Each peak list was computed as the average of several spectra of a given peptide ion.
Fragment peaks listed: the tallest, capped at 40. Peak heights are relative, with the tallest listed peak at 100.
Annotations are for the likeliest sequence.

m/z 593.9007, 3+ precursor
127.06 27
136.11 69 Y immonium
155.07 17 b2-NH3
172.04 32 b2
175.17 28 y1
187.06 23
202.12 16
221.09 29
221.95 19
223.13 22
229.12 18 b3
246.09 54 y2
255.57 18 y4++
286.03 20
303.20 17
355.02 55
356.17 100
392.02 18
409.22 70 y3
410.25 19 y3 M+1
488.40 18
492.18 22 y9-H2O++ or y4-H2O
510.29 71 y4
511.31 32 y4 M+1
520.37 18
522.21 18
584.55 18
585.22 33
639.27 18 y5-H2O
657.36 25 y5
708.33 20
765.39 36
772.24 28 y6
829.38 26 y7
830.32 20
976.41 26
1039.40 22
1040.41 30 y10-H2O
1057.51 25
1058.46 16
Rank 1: GNGENSYGGN[Deamidated]GDM[Oxidation]TYAR
Confidence: moderate
Other candidates: GNGEN[Deamidated]SYGGNGDM[Oxidation]TYAR (very weak)
Positional isomers that this scan does not fully resolve.
From protein: Outer membrane porin F (ompF, P02931); Position in protein: 48-64

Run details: The analysed material came from Escherichia coli. Peptide fragmentation: HCD. Low-resolution MS/MS; allow 0.5 m/z on fragment masses.